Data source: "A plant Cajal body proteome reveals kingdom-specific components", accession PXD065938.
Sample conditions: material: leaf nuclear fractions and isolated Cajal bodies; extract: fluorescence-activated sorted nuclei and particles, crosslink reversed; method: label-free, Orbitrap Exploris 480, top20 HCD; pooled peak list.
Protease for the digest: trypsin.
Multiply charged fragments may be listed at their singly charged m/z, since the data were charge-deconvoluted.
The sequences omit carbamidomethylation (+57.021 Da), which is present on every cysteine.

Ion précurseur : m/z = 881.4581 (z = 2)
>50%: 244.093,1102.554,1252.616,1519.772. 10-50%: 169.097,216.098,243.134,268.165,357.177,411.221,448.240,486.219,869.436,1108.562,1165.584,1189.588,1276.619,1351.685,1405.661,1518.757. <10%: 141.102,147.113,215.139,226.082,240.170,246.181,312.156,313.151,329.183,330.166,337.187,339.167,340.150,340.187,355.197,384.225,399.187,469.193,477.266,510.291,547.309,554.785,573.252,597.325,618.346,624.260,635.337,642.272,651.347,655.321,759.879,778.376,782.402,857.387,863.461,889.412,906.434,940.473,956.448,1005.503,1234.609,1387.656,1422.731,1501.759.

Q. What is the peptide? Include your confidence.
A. IEPAVSGPAASFGTSATAK
Confidence in the match: 0.99

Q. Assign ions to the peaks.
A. y1 (147.113), y5 (477.266), y7 (635.337), y8 (782.402), y9 (869.436), y10 (940.473), y12 (1108.562), y12^2 (554.785), y13 (1165.584), y14 (1252.616), y15 (1351.685), y16 (1422.731), y17 (1519.772), b2 (243.134), b3 (340.187), b4 (411.221), b5 (510.291), b6 (597.325), y14-H2O (1234.609), y17-H2O (1501.759), a2 (215.139), int. PA-CO (141.102), int. PA (169.097), int. PAV (268.165), int. SGPA (313.151), int. PAVS (355.197)